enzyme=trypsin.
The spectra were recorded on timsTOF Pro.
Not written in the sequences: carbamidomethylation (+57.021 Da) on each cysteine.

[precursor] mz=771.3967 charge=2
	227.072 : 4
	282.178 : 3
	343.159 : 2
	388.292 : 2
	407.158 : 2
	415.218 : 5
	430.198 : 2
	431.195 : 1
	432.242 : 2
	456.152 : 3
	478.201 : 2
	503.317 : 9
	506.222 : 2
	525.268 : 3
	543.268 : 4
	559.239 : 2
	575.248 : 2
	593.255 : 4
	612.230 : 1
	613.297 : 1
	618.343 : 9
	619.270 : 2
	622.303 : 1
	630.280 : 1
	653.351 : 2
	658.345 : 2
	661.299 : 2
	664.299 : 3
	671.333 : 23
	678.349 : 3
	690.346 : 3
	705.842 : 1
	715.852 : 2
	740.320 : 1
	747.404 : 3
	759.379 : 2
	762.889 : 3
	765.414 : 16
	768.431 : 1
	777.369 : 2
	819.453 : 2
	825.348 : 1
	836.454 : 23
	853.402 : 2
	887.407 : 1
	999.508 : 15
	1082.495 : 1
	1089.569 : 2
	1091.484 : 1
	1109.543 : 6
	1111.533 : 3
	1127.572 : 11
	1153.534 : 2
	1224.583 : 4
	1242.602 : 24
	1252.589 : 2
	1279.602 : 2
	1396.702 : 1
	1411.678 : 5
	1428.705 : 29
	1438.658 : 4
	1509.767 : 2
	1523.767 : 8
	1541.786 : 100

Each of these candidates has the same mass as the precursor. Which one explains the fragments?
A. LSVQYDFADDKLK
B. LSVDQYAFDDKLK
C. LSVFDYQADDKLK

B (LSVDQYAFDDKLK).

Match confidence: very strong, 99%
Interpreted peaks: 388.292 [y3], 503.317 [y4], 618.343 [y5], 765.414 [y6], 836.454 [y7], 999.508 [y8], 1127.572 [y9], 1242.602 [y10], 671.333 [y11++], 1428.705 [y12], 415.218 [b4], 543.268 [b5], 777.369 [b7], 747.404 [y6-H2O], 1109.543 [y9-H2O], 1224.583 [y10-H2O], 613.297 [y10-NH3++], 1411.678 [y12-NH3], 705.842 [y12-H2O++], 282.178 [b3-H2O], 525.268 [b5-H2O], 759.379 [b7-H2O], 762.889 [precursor-NH3++], 1541.786 [precursor], 343.159 [internal VDQ], 407.158 [internal DQY], 506.222 [internal VDQY]